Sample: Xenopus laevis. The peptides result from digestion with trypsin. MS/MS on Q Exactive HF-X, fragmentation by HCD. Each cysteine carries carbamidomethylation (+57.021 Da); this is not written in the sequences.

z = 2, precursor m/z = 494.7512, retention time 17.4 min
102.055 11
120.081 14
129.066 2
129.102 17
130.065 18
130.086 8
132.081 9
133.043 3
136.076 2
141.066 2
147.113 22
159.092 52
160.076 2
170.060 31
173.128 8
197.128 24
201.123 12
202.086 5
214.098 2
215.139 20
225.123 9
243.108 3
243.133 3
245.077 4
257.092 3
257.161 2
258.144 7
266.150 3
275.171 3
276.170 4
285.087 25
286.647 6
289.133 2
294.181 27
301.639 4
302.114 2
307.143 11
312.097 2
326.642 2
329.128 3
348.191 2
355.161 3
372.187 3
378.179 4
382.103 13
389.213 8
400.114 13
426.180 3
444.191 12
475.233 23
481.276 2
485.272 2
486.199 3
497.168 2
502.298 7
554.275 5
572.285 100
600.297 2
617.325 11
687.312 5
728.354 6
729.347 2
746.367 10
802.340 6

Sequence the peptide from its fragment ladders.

Precursor (2+) at m/z 494.7512: neutral mass 987.488 Da.

From a start of water plus a proton (19.018), the y ions read from the C-terminal end:
y1 147.113: +128.095 = K
y2 275.171: +128.058 = Q
y3 389.213: +114.042 = N
y4 502.298: +113.085 = L/I
y5 617.325: +115.027 = D
y6 746.367: +129.042 = E
Gap between the last y ion and the whole peptide (MH+): 242.13 = a gap that may be E + L/I, or K + N (this step gives no order)

These steps get as far as (242.13 Da)EDLNQK, leaving the gaps open. Each L may be isoleucine.

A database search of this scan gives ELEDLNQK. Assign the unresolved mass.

EL accounts for the 242.13 gap (calc. 242.127).
Calculated mass 987.487 Da; observed 987.488 Da.

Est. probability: 0.99
Identified fragments: {"102.06": "a1", "129.10": "y1-18", "130.09": "y1-17", "147.11": "y1", "215.14": "a2", "225.12": "b2-18", "243.13": "b2", "257.16": "y2-18", "258.14": "y2-17", "275.17": "y2", "372.19": "y3-17", "389.21": "y3", "485.27": "y4-17", "502.30": "y4", "617.33": "y5", "728.35": "y6-18", "729.35": "y6-17", "746.37": "y6"}
Looks chimeric with: WDDPPACK [z=2] - b2 302.11, y2 307.14, y3 378.18, y4 475.23, y5 572.29, y6 687.31, y7 802.34